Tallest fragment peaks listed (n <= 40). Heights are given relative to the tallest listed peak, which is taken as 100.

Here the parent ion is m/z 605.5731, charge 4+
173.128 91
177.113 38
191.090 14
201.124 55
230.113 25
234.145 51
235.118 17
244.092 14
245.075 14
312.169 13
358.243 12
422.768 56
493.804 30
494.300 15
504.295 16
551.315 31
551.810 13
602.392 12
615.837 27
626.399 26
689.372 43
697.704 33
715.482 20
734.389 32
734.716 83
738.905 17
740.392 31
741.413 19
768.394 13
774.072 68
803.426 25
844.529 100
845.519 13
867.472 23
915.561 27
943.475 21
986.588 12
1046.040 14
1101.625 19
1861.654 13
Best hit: VTQDELKEVFEDAAEIRLVSK
Estimated confidence: 99%
Other candidates: n/a
Chemical formula: C106H175N27O37; Calculated mass: 2418.2642 Da; Mass error: -0.4 ppm; Explained intensity: 73%; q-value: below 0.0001; Source protein: Nucleolin (NCL, P19338); Position in protein: 404-424; Observed mass: 2418.263 Da; Order not fixed by the main ion series: D4-L6, R17-V19, S20-K21
Annotation:
173.128 91 a2
177.113 38 none
191.090 14 none
201.124 55 b2
230.113 25 int TQ
234.145 51 y2
235.118 17 none
244.092 14 int QD
245.075 14 int DE
312.169 13 none
358.243 12 y6^2+
422.768 56 y7^2+
493.804 30 y9^2+
494.300 15 none
504.295 16 none
551.315 31 y10^2+
551.810 13 none
602.392 12 y5
615.837 27 y11^2+
626.399 26 none
689.372 43 y12^2+
697.704 33 y18^3+
715.482 20 y6
734.389 32 none
734.716 83 none
738.905 17 y13^2+
740.392 31 y19^3+
741.413 19 none
768.394 13 none
774.072 68 y20^3+
803.426 25 y14^2+
844.529 100 y7
845.519 13 none
867.472 23 y15^2+
915.561 27 y8
943.475 21 b8
986.588 12 y9
1046.040 14 y18^2+
1101.625 19 y10
1861.654 13 none

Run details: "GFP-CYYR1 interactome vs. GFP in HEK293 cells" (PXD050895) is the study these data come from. The specimen is from Homo sapiens. Experimental condition: strain: HEK293; material: cell lysate; extract: GFP-Trap affinity pull-down. Protein digestion was performed with trypsin. Spectra were recorded on Q Exactive HF-X using HCD fragmentation.